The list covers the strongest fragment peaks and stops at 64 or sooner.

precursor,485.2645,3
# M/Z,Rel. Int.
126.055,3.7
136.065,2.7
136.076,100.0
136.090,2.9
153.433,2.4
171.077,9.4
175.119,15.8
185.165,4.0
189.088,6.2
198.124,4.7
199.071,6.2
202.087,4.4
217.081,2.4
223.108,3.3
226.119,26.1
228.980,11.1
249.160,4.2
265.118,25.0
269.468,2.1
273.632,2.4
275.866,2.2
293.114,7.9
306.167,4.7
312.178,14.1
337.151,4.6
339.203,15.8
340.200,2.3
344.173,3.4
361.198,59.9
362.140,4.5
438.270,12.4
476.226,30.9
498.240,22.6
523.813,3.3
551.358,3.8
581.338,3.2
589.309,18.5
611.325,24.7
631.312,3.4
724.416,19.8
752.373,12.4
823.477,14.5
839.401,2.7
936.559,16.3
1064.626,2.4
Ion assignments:
136.08  immonium Y
175.12  y1
198.12  internal PQ-CO
226.12  internal PQ
265.12  a2
293.11  b2
306.17  y5^2
312.18  y2
339.20  internal PQL
438.27  internal PQLV
498.24  y4
523.81  y9-H2O^2
551.36  internal PQLVI
581.34  y10^2
611.33  y5
631.31  b5
724.42  y6
823.48  y7
936.56  y8
1064.63  y9
Proposed peptide: YEPQLVILGEHR (prob. 0.99)
Modified residues: none
Elemental formula: C66H104N18O19
Share of listed intensity explained: 62%
Cleavages seen: 9 of 11
Observed mass: 1452.772 Da

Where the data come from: Recorded for this sample: organism: Metallosphaera javensis; material: whole cells; treatment: none (host monoculture). Enzyme used for proteolysis: trypsin. Acquisition details: instrument Orbitrap Exploris 480, fragmentation HCD.